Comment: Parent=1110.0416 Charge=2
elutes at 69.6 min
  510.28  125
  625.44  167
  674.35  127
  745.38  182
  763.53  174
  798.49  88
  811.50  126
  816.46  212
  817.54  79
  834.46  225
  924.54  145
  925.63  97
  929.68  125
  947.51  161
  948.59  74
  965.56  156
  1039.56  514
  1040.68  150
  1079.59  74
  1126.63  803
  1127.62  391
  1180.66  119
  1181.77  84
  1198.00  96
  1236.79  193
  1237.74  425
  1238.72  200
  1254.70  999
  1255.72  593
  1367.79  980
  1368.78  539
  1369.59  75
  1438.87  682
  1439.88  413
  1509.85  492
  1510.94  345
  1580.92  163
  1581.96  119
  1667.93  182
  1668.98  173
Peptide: SLSTYSAAALQSDLE[Carbamidomethyl]DSLYK (favoured) or SLSTYSAAALQSDLED[Carbamidomethyl]SLYK (outside chance)
Fragment assignments, taking the likeliest candidate: 510.28 y4; 625.44 y5; 763.53 b8-H2O; 811.50 y6; 834.46 b9-H2O; 924.54 y7; 925.63 y7 13C; 947.51 b10-H2O; 965.56 b10; 1039.56 y8; 1040.68 y8 13C; 1126.63 y9; 1127.62 y9 13C; 1180.66 b12; 1181.77 b12 13C; 1254.70 y10; 1255.72 y10 13C; 1367.79 y11; 1368.78 y11 13C; 1438.87 y12; 1439.88 y12 13C; 1509.85 y13; 1510.94 y13 13C; 1580.92 y14; 1581.96 y14 13C; 1667.93 y15; 1668.98 y15 13C

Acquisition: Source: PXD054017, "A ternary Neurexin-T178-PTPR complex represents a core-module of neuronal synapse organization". Organisms in this study: Mus musculus and Rattus norvegicus. Sample conditions: material: brain membrane fraction; treatment: affinity purification with anti-RTN4R; method: Orbitrap Elite, CID top10. Protease used: trypsin. Fragment tolerance: 0.5 m/z.